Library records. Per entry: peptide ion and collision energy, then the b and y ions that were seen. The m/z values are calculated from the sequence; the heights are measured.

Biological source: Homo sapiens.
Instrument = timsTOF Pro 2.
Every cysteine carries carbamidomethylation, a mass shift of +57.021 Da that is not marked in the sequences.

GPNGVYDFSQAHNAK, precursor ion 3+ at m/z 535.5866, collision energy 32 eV
	(269.124, 35) [b3]
	(326.146, 42) [b4]
	(469.252, 33) [y4]
	(540.289, 78) [y5]
	(668.347, 55) [y6]
	(703.305, 23) [b7]
	(755.379, 40) [y7]
	(850.373, 70) [b8]
	(902.448, 100) [y8]
	(1017.475, 53) [y9]
	(1180.538, 33) [y10]

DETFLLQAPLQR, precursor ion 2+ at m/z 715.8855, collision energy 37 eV
	(245.077, 80) [b2]
	(346.124, 26) [b3]
	(493.193, 100) [b4]
	(513.314, 67) [y4]
	(584.352, 56) [y5]
	(606.277, 59) [b5]
	(712.410, 45) [y6]
	(825.494, 67) [y7]
	(918.457, 30) [b8]
	(938.578, 22) [y8]
	(1085.647, 60) [y9]

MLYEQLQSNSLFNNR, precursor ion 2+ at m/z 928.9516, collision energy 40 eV
	(403.205, 100) [y3]
	(408.195, 39) [b3]
	(537.238, 52) [b4]
	(550.273, 43) [y4]
	(663.357, 32) [y5]
	(665.296, 24) [b5]
	(750.389, 45) [y6]
	(778.380, 47) [b6]
	(864.432, 26) [y7]
	(906.439, 41) [b7]
	(951.464, 21) [y8]
	(993.471, 61) [b8]
	(1079.523, 59) [y9]
	(1192.607, 43) [y10]
	(1320.666, 24) [y11]
	(1612.771, 28) [y13]

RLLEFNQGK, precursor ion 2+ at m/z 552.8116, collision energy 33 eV
	(270.192, 87) [b2]
	(332.193, 51) [y3]
	(383.277, 56) [b3]
	(446.236, 44) [y4]
	(512.319, 100) [b4]
	(593.304, 16) [y5]
	(659.388, 39) [b5]
	(773.430, 50) [b6]
	(835.431, 79) [y7]
	(901.489, 44) [b7]

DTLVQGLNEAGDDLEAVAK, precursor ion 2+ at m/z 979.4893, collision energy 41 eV
	(317.218, 63) [y3]
	(330.166, 52) [b3]
	(388.255, 56) [y4]
	(429.234, 55) [b4]
	(517.298, 62) [y5]
	(557.293, 41) [b5]
	(614.314, 57) [b6]
	(630.382, 23) [y6]
	(727.398, 45) [b7]
	(745.409, 30) [y7]
	(860.436, 50) [y8]
	(917.457, 100) [y9]
	(970.484, 45) [b9]
	(988.495, 55) [y10]
	(1041.521, 63) [b10]
	(1117.537, 66) [y11]
	(1231.580, 42) [y12]
	(1344.664, 32) [y13]
	(1401.686, 72) [y14]
	(1529.744, 39) [y15]
	(1628.813, 10) [y16]